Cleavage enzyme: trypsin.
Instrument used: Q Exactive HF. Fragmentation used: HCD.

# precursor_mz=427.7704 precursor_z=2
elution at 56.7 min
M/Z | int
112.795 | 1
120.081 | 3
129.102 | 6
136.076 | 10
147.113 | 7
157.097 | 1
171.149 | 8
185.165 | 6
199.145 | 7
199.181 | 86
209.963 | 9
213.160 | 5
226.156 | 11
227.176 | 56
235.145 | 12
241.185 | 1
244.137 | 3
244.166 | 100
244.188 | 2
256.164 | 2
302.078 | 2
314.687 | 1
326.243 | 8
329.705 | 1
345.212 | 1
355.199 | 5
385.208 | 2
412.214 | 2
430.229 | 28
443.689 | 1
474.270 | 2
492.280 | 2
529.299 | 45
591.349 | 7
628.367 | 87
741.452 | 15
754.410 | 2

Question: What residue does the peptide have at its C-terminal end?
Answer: Residue: lysine (K).

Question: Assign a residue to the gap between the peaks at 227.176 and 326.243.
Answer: Observed 99.067, residue mass 99.068, matched to valine (V).

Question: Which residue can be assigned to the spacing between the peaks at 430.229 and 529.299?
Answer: The residue mass of valine (V) is 99.068, which matches the gap of 99.070.

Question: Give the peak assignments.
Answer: 147.113 y1 +K | 244.166 y2 +P | 430.229 y4 +GE | 529.299 y5 +V | 628.367 y6 +V | 314.687 y6²⁺ | 741.452 y7 +L | 227.176 b2 +LL | 326.243 b3 +V | 129.102 y1-H2O | 226.156 y2-H2O | 355.199 y3-H2O | 199.181 a2 | 157.097 internal-VG | 171.149 internal-VV-CO | 185.165 internal-LV-CO | 199.145 internal-VV | 213.160 internal-LV | 256.164 internal-VVG | 385.208 internal-VVGE

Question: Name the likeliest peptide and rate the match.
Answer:
1. LLVVGEPK (prob. 99%)
Probable co-eluting peptide: VYVFTPK (2+), giving 345.212 y3 | 492.280 y4 | 591.349 y5 | 754.410 y6